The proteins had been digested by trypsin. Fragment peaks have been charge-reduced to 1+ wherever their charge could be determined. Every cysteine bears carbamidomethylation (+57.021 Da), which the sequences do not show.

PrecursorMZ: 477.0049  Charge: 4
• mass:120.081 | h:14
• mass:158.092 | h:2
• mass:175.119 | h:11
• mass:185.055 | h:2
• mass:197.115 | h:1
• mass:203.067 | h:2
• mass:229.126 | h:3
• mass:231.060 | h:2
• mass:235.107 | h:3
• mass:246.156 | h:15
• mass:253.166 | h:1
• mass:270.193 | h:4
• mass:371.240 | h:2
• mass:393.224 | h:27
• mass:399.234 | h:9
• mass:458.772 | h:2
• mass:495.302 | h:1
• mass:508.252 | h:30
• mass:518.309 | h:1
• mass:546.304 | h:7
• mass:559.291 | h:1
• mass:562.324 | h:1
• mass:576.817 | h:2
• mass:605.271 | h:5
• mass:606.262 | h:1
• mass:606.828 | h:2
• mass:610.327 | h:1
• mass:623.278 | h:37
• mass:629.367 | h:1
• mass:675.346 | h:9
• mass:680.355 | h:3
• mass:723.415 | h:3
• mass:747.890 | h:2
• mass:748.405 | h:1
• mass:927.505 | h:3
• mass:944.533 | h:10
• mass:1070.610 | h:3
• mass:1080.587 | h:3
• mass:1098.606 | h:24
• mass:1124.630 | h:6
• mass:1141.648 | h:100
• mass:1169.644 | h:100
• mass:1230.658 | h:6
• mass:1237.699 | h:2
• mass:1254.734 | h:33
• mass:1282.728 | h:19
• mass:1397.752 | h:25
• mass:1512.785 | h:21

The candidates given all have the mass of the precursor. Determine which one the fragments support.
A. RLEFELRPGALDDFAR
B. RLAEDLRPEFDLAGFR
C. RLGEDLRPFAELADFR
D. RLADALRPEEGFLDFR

A - RLEFELRPGALDDFAR.

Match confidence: 99%
Fragment annotation: [(120.081, "Imm-F"), (158.092, "y1-NH3"), (175.119, "y1"), (197.115, "y3^2"), (203.067, "internal DD-CO"), (231.060, "internal DD"), (246.156, "y2"), (253.166, "b2-NH3"), (270.193, "b2"), (371.240, "a3"), (393.224, "y3"), (399.234, "b3"), (508.252, "y4"), (518.309, "a4"), (546.304, "b4"), (559.291, "y10^2"), (576.817, "b10-NH3^2"), (605.271, "y5-H2O"), (606.828, "y11-H2O^2"), (623.278, "y5"), (675.346, "b5"), (680.355, "y12^2"), (747.890, "b13-H2O^2"), (927.505, "b7-NH3"), (944.533, "b7"), (1070.610, "a9"), (1080.587, "b9-H2O"), (1098.606, "b9"), (1141.648, "a10"), (1169.644, "b10"), (1230.658, "y11"), (1254.734, "a11"), (1282.728, "b11"), (1397.752, "b12"), (1512.785, "b13")]